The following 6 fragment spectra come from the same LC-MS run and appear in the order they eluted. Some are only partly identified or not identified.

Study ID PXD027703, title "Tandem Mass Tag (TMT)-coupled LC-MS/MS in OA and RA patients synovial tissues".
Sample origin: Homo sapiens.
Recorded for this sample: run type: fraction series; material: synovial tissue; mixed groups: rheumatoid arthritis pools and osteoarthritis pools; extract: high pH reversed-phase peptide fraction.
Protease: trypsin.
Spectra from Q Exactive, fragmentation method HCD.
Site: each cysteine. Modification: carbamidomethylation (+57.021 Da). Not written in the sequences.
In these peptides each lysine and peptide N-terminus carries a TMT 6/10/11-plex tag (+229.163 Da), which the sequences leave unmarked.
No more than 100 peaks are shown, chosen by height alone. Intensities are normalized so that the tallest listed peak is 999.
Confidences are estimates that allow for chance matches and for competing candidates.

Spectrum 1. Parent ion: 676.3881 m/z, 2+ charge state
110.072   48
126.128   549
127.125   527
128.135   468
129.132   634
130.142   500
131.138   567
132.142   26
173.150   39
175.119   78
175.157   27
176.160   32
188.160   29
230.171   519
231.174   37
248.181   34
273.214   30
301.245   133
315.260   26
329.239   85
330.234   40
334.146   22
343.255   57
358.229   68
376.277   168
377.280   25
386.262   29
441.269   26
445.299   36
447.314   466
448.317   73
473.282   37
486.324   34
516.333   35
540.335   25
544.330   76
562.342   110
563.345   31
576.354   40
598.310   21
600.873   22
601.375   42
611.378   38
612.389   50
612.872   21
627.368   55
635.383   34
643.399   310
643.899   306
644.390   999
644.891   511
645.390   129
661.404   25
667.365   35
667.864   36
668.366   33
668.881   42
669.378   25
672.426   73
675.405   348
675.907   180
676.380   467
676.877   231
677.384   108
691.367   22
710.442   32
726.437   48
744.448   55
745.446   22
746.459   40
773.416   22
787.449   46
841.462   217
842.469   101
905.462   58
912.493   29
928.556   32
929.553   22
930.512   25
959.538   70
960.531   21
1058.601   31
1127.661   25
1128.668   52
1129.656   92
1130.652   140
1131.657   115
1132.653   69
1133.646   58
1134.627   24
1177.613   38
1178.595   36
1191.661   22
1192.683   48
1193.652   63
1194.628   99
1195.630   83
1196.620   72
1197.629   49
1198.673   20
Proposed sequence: FQEGVDAK
Confidence: 30%
What each peak is:
reporter ion	126.128
reporter ion	127.125
reporter ion	128.135
reporter ion	129.132
reporter ion	130.142
reporter ion	131.138
reporter ion iso1	132.142
intact tag	230.171
intact tag iso1	231.174
y(1)	376.277
y(1) iso1	377.280
y(2)	447.314
y(2) iso1	448.317
y(3)-H2O	544.330
y(3)	562.342
y(3) iso1	563.345
y(4)-H2O	643.399
y(4)-NH3	644.390
y(4)-NH3 iso1	645.390
y(4)	661.404
b(4)	691.367
b(5)-NH3	773.416
b(6)	905.462

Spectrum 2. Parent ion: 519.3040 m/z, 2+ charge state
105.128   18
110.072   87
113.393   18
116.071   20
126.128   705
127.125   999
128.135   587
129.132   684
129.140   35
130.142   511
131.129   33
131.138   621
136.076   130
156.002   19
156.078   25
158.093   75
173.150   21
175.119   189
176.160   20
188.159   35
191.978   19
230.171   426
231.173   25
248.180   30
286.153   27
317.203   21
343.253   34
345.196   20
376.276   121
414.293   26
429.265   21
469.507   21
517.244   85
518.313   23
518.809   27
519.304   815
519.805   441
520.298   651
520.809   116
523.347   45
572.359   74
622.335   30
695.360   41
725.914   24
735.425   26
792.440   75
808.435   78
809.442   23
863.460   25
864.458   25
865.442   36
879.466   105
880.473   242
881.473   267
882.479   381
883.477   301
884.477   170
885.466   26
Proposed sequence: LASAYGAR
Confidence: 85%
Bonds covered: 6 of 7
Taxon: Homo sapiens
What each peak is:
reporter ion	126.128
reporter ion	127.125
reporter ion	128.135
reporter ion	129.132
reporter ion	129.140
reporter ion	130.142
reporter ion	131.138
imm. Y	136.076
y(1)-NH3	158.093
y(1)	175.119
intact tag	230.171
intact tag iso1	231.173
y(3)-NH3	286.153
b(1)	343.253
b(2)	414.293
parent^2	519.304
parent^2 iso1	519.805
b(4)	572.359
y(7)	695.360
b(5)	735.425
b(6)	792.440

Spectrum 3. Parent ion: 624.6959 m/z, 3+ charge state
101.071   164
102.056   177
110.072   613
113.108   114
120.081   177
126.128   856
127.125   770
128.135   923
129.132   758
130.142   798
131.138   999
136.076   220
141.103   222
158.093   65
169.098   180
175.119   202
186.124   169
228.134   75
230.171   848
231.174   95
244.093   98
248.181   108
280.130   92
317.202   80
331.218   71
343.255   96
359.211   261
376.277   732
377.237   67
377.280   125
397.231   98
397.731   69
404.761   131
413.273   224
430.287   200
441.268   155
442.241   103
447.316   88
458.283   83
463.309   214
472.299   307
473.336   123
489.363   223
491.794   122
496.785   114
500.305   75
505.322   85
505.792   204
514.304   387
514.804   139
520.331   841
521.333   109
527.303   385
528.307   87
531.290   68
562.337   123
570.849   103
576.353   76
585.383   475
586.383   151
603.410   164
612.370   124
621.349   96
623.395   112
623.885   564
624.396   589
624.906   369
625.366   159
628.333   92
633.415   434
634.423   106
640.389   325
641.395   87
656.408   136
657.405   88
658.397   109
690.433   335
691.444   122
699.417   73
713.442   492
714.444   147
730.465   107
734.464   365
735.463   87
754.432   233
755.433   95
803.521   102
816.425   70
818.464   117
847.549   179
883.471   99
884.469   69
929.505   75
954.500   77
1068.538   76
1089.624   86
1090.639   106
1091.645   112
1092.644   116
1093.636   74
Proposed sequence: not identified

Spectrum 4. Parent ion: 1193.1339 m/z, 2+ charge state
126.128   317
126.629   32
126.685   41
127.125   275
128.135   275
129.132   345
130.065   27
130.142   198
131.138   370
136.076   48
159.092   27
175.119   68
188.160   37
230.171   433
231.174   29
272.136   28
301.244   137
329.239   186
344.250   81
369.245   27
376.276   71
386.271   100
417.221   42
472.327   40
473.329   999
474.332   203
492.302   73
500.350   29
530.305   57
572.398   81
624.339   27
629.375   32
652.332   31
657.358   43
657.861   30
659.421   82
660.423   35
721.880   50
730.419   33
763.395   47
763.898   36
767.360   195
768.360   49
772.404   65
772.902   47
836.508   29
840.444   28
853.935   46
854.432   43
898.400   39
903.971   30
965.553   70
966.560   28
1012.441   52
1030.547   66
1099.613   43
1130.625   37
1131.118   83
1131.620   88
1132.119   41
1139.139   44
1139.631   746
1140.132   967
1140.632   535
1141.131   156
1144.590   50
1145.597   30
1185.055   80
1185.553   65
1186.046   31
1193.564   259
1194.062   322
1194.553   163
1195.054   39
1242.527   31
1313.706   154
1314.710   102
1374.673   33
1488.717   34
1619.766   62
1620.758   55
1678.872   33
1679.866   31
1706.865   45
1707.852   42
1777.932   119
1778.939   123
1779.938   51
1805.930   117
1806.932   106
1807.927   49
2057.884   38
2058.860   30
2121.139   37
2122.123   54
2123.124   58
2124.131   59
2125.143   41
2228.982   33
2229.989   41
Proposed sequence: unidentified

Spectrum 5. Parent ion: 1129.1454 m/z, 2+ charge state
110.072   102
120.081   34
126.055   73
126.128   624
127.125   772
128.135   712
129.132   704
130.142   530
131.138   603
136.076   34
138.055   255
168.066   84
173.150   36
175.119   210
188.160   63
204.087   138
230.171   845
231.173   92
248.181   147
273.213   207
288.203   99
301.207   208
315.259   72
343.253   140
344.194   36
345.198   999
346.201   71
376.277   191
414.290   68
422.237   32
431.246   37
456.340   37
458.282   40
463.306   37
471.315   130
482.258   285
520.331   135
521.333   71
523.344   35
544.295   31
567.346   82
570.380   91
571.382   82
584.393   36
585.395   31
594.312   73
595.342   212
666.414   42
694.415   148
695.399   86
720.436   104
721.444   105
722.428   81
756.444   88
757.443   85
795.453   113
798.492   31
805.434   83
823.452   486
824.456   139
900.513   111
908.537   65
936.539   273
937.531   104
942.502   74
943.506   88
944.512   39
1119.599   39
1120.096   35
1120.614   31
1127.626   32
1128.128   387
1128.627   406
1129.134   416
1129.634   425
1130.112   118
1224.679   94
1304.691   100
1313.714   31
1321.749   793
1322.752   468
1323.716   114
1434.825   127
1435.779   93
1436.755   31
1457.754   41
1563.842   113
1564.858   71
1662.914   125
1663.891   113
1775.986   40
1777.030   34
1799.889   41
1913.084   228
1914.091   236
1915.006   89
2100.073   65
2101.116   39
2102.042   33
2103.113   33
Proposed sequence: none found

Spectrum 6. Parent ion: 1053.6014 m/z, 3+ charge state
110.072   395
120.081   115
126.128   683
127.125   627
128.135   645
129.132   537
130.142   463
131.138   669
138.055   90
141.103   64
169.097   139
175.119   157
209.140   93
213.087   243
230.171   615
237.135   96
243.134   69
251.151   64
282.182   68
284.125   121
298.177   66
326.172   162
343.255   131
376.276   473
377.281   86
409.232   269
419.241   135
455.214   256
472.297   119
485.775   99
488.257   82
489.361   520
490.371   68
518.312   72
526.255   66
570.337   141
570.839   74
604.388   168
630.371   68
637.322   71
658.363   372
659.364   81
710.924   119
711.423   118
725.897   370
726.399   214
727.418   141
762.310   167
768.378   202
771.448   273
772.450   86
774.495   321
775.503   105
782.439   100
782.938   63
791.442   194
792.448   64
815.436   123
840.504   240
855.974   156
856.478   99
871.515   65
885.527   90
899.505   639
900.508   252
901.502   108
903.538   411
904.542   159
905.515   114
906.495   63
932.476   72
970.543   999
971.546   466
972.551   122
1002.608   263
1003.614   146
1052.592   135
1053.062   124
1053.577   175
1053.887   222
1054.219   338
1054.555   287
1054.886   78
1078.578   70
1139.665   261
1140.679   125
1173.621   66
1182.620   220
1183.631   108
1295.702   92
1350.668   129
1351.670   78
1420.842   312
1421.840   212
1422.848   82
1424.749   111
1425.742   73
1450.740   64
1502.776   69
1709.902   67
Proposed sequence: none found